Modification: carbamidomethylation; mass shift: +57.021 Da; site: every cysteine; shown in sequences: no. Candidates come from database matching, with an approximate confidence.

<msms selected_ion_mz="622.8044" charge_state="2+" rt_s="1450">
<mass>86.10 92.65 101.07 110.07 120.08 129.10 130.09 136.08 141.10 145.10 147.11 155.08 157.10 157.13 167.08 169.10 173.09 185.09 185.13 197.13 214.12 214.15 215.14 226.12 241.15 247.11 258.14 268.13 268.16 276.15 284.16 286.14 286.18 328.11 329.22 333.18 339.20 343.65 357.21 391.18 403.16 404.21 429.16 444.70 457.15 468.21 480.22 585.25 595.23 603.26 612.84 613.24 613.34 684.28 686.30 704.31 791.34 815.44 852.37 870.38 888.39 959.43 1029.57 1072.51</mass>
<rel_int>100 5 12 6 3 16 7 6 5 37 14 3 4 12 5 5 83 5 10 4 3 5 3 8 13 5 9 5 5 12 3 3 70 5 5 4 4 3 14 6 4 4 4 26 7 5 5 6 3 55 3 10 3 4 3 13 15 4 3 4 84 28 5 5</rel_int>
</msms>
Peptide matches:
#1 TAIAPSTPDDEK [0.99]
Calculated monoisotopic mass: 1243.5932 Da; Error: +0.8 ppm; Share of listed intensity explained: 86%; Backbone bonds with an ion: 9 of 11; From protein: Scinderin like b (scinlb, A0A671XT38); Residues: 275-286; Precursor neutral mass: 1243.594 Da; Stretches of unproven order: T1-A2, P8-D9
Annotation:
mz,ion
147.11,y1 +K
276.15,y2 +E
391.18,y3 +D
603.26,y5 +PD
704.31,y6 +T
791.34,y7 +S
888.39,y8 +P
444.70,y8 2+
959.43,y9 +A
480.22,y9 2+
1072.51,y10 +I
173.09,b2 +TA
286.18,b3 +I
357.21,b4 +A
129.10,y1-H2O
130.09,y1-NH3
258.14,y2-H2O
585.25,y5-H2O
686.30,y6-H2O
343.65,y6-H2O 2+
870.38,y8-H2O
155.08,b2-H2O
268.16,b3-H2O
339.20,b4-H2O
145.10,a2
329.22,a4
141.10,int. AP-CO
157.10,int. PS-CO
157.13,int. AI-CO
167.08,int. PS-H2O
169.10,int. AP
185.09,int. PS
185.13,int. AI
268.13,int. PST-H2O
286.14,int. PST
328.11,int. PDD
429.16,int. TPDD
457.15,int. PDDE
613.24,int. PSTPDD
86.10,Imm-L/I

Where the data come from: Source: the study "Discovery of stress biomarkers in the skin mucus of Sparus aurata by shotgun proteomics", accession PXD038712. The sample was sourced from Sparus aurata. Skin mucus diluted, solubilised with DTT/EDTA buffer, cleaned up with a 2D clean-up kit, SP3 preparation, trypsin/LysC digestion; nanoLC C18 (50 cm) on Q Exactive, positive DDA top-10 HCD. Sample conditions: material: skin mucus; treatment: hypoxia. Proteins were cut into peptides with trypsin. Instrument: Q Exactive.